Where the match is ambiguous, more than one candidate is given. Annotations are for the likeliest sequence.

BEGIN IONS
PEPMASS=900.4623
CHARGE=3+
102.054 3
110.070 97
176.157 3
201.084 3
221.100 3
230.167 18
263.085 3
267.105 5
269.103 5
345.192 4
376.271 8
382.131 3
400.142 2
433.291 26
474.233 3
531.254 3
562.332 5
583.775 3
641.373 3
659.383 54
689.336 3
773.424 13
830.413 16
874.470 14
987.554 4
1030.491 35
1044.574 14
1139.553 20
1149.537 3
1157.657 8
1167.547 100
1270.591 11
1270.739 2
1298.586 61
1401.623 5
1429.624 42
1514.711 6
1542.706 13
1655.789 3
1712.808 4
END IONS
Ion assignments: 1167.547 b8; 110.070 imm. H; 1298.586 b9; 659.383 y4; 1429.624 b10; 1030.491 b7; 433.291 y2; 1139.553 a8; 230.167 whole tag; 830.413 b5; 1044.574 y8; 874.470 y6; 1542.706 b11; 773.424 y5; 1270.591 a9; 1157.657 y9; 376.271 y1; 1514.711 a11; 269.103 internal HM; 1401.623 a10; 267.105 internal EH; 562.332 y3; 987.554 y7; 1712.808 b13; 345.192 b1; 102.054 imm. E; 1149.537 b8-H2O; 201.084 internal AE; 641.373 y4-H2O; 474.233 b2; 1655.789 b12; 531.254 b3; 263.085 internal MM; 400.142 internal HMM; 1270.739 y10
Matches:
#1 (tmt)-DEGWLAEHMMILGLTNPEGK(tmt) [very high]
Elemental formula: C114[13C]8H193N27[15N]2O35S2 | Calculated mass: 2698.3864 Da | Precursor error: -7.9 ppm | Explained intensity: 98% | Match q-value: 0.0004 | From protein: phosphoenolpyruvate carboxykinase (GTP) (NEMVEDRAFT_v1g166171, A7S417) | Precursor neutral mass: 2698.365 Da

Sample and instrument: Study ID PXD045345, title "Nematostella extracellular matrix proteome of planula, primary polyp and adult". The specimen is from Nematostella vectensis. The sample: material: decellularized mesoglea (extracellular matrix). Protease for the digest: trypsin. Which instrument? Q Exactive.